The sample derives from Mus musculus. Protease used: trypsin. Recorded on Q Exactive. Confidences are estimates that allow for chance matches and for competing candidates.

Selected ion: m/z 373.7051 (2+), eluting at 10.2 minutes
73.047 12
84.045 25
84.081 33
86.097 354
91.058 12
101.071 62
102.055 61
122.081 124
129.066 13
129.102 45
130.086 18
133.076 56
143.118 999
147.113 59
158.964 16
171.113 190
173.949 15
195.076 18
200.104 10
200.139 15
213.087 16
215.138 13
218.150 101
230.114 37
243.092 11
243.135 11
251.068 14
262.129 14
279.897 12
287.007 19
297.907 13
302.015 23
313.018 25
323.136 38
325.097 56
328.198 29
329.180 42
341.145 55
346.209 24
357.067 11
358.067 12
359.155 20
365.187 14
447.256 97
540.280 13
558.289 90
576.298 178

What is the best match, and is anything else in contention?
GLETQAK
Confidence: confident, 99%

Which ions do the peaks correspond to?
Imm-E-H2O 84.045
Imm-K-NH3 84.081
Imm-L/I 86.097
Imm-Q 101.071
Imm-E 102.055
y(1)-H2O 129.102
y(1)-NH3 130.086
a(2) 143.118
y(1) 147.113
b(2) 171.113
internal-QA 200.104
y(2)-H2O 200.139
internal-LE-CO 215.138
y(2) 218.150
internal-TQ 230.114
internal-LE 243.135
y(3)-H2O 328.198
y(3)-NH3 329.180
internal-ETQ-H2O 341.145
y(3) 346.209
internal-ETQ 359.155
y(4) 447.256
y(5)-H2O 558.289
y(5) 576.298

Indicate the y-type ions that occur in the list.
y1, y2, y3, y4 and y5.

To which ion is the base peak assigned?
The identity of the m/z 143.118 peak is a(2): the first 2 residues (GL), charge 1+, minus CO.

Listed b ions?
b2.